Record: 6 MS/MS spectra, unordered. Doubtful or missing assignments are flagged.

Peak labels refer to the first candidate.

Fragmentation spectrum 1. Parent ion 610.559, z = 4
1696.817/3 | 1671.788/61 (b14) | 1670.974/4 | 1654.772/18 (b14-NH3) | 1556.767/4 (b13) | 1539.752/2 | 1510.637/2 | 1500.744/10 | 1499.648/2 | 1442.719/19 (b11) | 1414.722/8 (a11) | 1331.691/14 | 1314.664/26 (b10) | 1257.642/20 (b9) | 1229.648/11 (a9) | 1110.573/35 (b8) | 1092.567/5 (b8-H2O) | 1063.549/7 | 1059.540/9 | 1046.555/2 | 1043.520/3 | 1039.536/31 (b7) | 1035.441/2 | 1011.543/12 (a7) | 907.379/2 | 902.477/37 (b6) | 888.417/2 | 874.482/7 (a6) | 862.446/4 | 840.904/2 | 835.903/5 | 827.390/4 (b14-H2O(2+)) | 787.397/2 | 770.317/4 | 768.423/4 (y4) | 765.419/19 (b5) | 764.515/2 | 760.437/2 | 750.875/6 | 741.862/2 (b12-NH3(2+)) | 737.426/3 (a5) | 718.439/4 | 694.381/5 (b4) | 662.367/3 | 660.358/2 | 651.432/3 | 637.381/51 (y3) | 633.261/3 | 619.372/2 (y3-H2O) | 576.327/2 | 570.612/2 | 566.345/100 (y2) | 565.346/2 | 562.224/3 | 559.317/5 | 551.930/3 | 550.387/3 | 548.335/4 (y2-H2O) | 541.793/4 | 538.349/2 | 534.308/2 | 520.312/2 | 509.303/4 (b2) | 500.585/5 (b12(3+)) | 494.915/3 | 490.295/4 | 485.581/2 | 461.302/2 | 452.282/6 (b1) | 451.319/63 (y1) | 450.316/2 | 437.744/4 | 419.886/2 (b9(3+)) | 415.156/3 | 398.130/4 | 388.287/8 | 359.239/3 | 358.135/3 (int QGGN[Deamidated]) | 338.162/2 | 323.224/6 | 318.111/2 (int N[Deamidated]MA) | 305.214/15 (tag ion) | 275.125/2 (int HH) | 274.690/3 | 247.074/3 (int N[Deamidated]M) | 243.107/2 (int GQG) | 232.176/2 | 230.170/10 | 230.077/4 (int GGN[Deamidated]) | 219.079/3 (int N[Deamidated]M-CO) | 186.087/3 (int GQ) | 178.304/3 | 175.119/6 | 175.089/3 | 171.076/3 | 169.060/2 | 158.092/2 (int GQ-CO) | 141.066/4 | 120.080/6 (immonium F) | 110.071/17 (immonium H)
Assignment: [TMTpro]-FGQGAHHAFGQGGN[Deamidated]MADK[TMTpro] - fair, 75% / [TMTpro]-FGQGAHHAFGQ[Deamidated]GGNMADK[TMTpro] - speculative, 15%
Protein match: Suprabasin (Sbsn, Q8CIT9)

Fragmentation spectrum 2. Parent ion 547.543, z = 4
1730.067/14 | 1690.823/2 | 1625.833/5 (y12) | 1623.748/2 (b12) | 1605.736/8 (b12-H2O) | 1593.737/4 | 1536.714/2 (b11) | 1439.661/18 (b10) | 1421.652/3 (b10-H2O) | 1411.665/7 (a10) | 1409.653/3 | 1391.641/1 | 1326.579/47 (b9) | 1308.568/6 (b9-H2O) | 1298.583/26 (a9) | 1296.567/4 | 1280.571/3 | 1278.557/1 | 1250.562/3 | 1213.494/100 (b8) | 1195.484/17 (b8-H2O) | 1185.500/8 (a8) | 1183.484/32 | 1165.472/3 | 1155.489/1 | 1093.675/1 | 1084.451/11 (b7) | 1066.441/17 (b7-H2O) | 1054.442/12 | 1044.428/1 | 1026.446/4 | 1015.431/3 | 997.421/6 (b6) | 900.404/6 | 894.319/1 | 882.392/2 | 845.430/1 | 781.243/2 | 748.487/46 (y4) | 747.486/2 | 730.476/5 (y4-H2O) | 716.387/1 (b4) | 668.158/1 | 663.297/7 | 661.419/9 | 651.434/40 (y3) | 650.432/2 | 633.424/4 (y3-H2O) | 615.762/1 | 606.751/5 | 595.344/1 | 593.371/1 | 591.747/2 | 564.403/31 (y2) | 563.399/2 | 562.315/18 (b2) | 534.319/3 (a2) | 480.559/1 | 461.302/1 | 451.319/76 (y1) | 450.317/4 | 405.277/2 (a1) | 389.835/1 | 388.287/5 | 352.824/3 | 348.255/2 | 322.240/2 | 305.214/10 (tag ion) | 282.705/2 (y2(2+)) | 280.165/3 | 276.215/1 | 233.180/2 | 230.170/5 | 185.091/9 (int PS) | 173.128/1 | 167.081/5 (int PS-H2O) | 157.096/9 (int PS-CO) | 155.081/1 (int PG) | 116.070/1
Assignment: [TMTpro]-QEPGENSEILPSLK[TMTpro], carrying a calcium ion in place of two protons (+37.947 Da) at an undetermined site - good, 90%
Protein match: Glutathione peroxidase 3 (Gpx3, P46412)

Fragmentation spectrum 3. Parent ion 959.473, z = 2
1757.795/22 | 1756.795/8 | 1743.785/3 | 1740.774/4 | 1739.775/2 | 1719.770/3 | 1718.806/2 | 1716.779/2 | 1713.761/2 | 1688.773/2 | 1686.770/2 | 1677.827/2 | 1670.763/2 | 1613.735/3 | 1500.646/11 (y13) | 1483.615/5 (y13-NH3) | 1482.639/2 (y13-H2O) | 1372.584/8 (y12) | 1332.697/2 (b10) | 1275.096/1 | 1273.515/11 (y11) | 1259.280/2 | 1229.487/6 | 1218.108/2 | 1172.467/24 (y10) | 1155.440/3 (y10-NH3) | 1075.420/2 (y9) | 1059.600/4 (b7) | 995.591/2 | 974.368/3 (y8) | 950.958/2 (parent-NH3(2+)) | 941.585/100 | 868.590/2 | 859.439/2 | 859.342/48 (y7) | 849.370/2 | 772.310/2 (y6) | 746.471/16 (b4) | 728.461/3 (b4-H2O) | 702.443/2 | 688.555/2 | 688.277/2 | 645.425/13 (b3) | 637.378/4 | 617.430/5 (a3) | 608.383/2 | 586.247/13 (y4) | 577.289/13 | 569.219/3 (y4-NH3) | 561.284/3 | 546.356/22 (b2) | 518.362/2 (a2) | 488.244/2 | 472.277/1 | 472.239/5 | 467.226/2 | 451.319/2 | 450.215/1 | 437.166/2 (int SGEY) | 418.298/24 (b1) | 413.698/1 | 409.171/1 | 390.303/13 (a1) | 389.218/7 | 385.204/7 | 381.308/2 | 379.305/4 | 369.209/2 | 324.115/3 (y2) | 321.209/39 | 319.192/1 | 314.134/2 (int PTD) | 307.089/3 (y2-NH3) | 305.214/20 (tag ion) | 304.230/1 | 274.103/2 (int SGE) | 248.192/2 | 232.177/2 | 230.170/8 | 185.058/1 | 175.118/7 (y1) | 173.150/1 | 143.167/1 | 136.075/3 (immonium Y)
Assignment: [+304.2071]-LQVTPTDSGEYVC[+45.9877]R - good, 90%
Protein match: Basement membrane-specific heparan sulfate proteoglycan core protein (Hspg2, E9PZ16)

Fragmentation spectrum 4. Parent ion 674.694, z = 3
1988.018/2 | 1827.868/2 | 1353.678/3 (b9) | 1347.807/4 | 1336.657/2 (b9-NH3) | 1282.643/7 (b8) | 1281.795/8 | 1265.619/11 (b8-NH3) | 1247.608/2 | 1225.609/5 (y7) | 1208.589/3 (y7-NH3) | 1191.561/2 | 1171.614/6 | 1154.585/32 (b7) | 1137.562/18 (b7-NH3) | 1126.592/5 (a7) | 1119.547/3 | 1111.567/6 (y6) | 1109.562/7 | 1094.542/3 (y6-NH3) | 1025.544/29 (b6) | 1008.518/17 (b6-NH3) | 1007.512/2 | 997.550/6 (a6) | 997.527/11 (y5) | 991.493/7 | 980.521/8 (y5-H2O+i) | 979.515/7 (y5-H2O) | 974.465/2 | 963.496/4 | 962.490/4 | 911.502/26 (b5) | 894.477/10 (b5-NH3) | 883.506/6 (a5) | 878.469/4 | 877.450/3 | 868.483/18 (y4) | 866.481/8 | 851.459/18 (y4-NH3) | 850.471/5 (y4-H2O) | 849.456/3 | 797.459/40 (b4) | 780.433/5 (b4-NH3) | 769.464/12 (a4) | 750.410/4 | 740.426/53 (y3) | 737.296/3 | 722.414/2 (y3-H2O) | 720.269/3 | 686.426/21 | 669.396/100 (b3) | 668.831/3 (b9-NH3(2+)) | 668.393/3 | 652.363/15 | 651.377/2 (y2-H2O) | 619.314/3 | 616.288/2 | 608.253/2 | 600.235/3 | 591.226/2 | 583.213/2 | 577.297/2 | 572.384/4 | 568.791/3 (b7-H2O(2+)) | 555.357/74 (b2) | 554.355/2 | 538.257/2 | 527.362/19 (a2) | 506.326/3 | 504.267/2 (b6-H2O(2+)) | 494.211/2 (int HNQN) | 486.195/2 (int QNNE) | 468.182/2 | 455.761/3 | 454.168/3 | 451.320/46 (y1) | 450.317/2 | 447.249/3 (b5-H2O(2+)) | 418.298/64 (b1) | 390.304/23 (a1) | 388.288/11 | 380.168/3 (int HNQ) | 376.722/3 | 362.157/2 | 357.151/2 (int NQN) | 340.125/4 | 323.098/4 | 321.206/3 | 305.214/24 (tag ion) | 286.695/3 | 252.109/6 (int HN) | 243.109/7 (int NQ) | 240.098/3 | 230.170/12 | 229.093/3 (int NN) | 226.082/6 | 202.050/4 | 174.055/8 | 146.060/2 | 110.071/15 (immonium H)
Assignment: [TMTpro]-IHNQNNEQAW[Dioxidation]K[TMTpro] - good, 90%
Chemical formula: C75[13C]14H138N22[15N]4O27
Theoretical neutral mass: 2021.0576 Da
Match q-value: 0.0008
Protein match: Holocytochrome c-type synthase (Hccs, P53702)

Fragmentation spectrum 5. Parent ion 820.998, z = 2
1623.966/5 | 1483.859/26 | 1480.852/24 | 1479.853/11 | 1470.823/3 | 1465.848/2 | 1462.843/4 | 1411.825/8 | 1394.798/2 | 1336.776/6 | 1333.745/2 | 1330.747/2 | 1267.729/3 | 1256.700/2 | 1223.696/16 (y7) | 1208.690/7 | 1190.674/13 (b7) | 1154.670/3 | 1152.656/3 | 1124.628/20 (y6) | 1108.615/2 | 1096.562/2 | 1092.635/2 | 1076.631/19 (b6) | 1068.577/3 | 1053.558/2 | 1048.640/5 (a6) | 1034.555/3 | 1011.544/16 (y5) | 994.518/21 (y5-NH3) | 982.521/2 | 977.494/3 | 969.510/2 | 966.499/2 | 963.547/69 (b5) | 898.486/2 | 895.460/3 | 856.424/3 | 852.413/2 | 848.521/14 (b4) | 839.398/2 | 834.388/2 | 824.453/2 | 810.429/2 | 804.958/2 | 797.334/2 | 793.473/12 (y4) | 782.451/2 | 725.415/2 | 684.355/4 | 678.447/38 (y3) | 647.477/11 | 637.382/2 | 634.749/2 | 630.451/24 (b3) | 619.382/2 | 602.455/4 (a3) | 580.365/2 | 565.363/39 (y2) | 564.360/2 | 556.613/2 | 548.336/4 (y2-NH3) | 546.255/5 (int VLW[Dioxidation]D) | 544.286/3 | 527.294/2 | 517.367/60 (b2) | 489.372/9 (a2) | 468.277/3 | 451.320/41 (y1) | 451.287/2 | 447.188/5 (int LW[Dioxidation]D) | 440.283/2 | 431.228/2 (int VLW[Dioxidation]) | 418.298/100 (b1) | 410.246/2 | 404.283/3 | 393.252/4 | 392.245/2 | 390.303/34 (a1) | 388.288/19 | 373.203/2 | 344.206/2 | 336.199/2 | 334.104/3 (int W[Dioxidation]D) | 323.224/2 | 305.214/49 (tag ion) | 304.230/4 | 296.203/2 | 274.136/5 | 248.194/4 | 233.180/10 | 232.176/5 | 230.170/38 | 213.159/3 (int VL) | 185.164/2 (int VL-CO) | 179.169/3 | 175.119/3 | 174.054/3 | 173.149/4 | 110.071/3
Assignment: [TMTpro]-LVLW[Dioxidation]DINK[TMTpro] - good, 90%
Chemical formula: C64[13C]14H127N13[15N]4O20
Theoretical neutral mass: 1639.9794 Da
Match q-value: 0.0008

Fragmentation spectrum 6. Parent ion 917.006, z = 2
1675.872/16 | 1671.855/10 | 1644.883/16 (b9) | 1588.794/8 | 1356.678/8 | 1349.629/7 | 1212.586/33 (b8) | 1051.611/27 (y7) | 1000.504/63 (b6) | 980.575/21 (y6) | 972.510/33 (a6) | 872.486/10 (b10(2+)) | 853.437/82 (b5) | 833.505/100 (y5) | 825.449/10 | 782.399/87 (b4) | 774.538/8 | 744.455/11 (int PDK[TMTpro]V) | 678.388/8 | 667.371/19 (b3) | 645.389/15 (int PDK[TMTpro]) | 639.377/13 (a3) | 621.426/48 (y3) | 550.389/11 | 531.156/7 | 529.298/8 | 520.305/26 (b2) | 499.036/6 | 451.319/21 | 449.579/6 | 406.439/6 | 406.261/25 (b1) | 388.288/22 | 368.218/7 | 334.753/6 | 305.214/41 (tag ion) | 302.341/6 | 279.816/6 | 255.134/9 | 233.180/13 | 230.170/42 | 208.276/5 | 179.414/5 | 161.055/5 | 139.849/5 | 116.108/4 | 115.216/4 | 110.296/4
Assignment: [TMTpro]-TNFDAFPDK[TMTpro]VA - firm, 99%
Chemical formula: C72[13C]14H131N15[15N]4O24
Theoretical neutral mass: 1831.9965 Da
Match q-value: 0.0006

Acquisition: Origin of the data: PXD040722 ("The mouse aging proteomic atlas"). Source species: Mus musculus. The proteins were cleaved with trypsin. Instrument used: Orbitrap Fusion Lumos.